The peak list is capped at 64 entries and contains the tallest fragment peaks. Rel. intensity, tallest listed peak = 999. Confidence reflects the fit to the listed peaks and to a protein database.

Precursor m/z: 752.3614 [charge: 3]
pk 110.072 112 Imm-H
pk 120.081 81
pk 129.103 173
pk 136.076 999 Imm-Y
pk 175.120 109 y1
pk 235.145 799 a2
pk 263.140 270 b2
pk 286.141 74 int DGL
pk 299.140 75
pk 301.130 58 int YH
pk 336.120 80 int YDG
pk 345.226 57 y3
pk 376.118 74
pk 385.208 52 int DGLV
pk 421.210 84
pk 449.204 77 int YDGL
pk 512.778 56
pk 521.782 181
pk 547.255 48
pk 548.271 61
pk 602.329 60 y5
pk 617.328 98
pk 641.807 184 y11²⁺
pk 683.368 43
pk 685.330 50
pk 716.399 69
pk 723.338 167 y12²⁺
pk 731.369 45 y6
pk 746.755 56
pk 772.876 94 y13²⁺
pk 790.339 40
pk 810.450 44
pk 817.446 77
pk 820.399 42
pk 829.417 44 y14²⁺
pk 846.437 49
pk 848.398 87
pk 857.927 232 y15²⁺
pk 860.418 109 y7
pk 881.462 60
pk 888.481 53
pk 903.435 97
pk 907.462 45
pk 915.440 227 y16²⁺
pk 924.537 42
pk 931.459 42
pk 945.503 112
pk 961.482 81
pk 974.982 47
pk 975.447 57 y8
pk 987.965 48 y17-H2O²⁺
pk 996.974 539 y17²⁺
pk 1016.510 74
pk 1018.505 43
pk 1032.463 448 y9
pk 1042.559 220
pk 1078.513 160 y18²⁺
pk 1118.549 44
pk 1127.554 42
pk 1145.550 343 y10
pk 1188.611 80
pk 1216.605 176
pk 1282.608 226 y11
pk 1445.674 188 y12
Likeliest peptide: VYYDGLVYHLGDEEQEGLR
P(correct): 99%
Also possible: none close
PTMs: none
Formula: C101H147N25O34
Monoisotopic mass: 2254.0542 Da
Error: +3.6 ppm
Explained intensity: 68%
Bonds covered: 16 of 18
Protein: Chorismate dehydratase (mqnA, Q727U6)
Location: 239-257
Protein's organism: Nitratidesulfovibrio vulgaris

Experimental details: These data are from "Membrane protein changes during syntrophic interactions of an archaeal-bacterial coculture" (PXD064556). Organisms in this study: Nitratidesulfovibrio vulgaris str. Hildenborough and Methanococcus maripaludis S2. Recorded for this sample: material: whole cells; medium: CCMA medium, anaerobic, 37 °C; time: stationary phase. Proteins were subjected to digestion with trypsin. Instrument used: Orbitrap Exploris 480. Fragmentation used: HCD.